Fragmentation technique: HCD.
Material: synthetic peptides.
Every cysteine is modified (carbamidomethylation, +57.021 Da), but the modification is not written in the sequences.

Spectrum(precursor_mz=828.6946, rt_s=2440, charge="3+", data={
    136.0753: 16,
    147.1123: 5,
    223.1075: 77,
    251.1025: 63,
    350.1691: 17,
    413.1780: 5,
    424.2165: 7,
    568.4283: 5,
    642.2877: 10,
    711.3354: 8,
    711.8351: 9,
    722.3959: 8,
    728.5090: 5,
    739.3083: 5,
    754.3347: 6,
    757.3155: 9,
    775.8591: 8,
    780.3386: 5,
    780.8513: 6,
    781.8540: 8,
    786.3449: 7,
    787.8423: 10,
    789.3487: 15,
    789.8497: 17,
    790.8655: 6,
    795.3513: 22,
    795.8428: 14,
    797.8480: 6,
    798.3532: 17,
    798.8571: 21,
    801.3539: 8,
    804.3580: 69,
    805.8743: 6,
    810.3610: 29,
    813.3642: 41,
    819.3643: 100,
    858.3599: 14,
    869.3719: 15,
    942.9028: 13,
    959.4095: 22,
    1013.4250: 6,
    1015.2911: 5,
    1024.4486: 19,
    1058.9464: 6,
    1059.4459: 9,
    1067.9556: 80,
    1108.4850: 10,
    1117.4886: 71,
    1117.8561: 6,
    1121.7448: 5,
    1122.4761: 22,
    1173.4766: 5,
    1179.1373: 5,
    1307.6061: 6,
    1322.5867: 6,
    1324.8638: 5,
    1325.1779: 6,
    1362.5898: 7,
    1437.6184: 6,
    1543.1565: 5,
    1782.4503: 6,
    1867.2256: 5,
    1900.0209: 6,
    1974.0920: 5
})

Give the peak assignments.
147.1123: y1 +K, 642.2877: y5, 757.3155: y6 +D, 858.3599: y7 +T, 959.4095: y8 +T, 1122.4761: y9 +Y, 1322.5867: y11 +SL, 1437.6184: y12 +D, 787.8423: y13(2+) +H, 869.3719: y14(2+) +Y, 942.9028: y15(2+) +F, 1024.4486: y16(2+) +Y, 1067.9556: y17(2+) +S, 1117.4886: y18(2+) +V, 251.1025: b2 +SY, 350.1691: b3 +V, 1362.5898: b11, 739.3083: y6-H2O, 1058.9464: y17-H2O(2+), 1059.4459: y17-NH3(2+), 1108.4850: y18-H2O(2+), 754.3347: b12-H2O(2+), 223.1075: a2, 136.0753: imm. Y

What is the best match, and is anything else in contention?
1. SYVSYFYHDSLYTTDCYTAK | 99%